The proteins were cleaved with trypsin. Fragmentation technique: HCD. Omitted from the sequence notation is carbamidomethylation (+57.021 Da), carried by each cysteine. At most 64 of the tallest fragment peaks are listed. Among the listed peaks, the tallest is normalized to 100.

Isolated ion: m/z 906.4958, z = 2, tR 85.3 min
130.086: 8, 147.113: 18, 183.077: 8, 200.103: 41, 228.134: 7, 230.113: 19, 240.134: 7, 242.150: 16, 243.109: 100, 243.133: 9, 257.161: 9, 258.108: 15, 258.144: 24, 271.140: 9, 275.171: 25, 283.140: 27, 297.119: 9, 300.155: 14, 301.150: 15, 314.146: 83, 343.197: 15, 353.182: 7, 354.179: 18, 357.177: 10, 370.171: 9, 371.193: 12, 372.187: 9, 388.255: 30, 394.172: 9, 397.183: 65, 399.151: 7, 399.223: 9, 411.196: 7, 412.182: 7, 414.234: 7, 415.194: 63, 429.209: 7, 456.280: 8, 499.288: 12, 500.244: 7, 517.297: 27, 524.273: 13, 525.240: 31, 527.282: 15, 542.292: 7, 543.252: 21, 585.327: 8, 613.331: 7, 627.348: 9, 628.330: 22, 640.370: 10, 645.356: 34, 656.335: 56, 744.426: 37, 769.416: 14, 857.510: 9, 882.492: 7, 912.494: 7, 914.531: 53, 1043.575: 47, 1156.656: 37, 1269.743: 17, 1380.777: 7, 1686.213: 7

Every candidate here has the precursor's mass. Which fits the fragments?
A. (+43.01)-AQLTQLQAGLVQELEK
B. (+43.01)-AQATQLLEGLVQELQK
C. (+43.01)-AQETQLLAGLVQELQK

B fits best. Matching the b and y ions to the spectrum gives 2 for A, 17 for B and 9 for C.

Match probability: 99%
Fragment ions:
130.086 y1-NH3
147.113 y1
200.103 int QA
228.134 int VQ
230.113 int TQ
242.150 int QL
243.109 b2
243.133 int LE
257.161 y2-H2O
258.108 int QE
258.144 y2-NH3
275.171 y2
283.140 int QAT-H2O
297.119 b3-NH3
300.155 int LEG
301.150 int QAT
314.146 b3
343.197 int TQL
353.182 int QEL-H2O
357.177 int VQE
371.193 int QEL
388.255 y3
397.183 b4-H2O
399.223 int EGLV
414.234 int ATQL
415.194 b4
429.209 int QATQ
456.280 int TQLL
499.288 y4-H2O
517.297 y4
525.240 b5-H2O
543.252 b5
627.348 y5-H2O
628.330 y5-NH3
645.356 y5
656.335 b6
744.426 y6
769.416 b7
857.510 y7
914.531 y8
1043.575 y9
1156.656 y10
1269.743 y11
1380.777 y12-NH3